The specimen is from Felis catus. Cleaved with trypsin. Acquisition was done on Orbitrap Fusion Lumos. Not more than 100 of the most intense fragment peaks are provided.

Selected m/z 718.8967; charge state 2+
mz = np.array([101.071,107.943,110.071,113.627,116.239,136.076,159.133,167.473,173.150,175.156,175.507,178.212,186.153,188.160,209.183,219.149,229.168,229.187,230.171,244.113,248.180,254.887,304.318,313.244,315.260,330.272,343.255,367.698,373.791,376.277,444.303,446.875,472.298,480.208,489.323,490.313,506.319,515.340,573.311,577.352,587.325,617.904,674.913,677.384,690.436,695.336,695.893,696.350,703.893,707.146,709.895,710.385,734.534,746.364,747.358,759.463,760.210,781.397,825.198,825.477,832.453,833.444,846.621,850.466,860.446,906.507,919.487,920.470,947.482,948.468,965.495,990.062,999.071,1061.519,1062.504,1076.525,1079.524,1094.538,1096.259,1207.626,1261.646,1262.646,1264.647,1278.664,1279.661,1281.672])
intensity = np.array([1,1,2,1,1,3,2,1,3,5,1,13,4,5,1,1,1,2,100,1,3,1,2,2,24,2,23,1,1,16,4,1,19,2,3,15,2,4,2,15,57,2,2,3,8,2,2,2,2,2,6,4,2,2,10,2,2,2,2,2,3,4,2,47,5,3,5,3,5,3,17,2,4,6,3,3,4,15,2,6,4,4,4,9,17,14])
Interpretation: (tmt)-IEN(deam)C(cam)LSNK(tmt)
Estimated confidence: 99%
PTMs: a TMT 6/10/11-plex tag on the N-terminus, deamidation on N3, carbamidomethylation on C4 and a TMT 6/10/11-plex tag on K8 | Elemental formula: C55[13C]8H107N13[15N]2O20S | Precursor error: +2.9 ppm | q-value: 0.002 | From protein: Alpha-2-macroglobulin (A2M, A0ABI7YCN6) | Order not shown by the fragments: S6-N7
Assigned peaks: 230.171 is tag ion; 315.260 is a1; 343.255 is b1; 376.277 is y1; 444.303 is a2; 472.298 is b2; 577.352 is y3; 587.325 is b3; 690.436 is y4; 709.895 is p-H2O^2+; 710.385 is p-NH3^2+; 747.358 is b4; 832.453 is y5-H2O; 833.444 is y5-NH3; 850.466 is y5; 860.446 is b5; 948.468 is y6-NH3; 965.495 is y6; 1061.519 is b7; 1076.525 is y7-H2O; 1094.538 is y7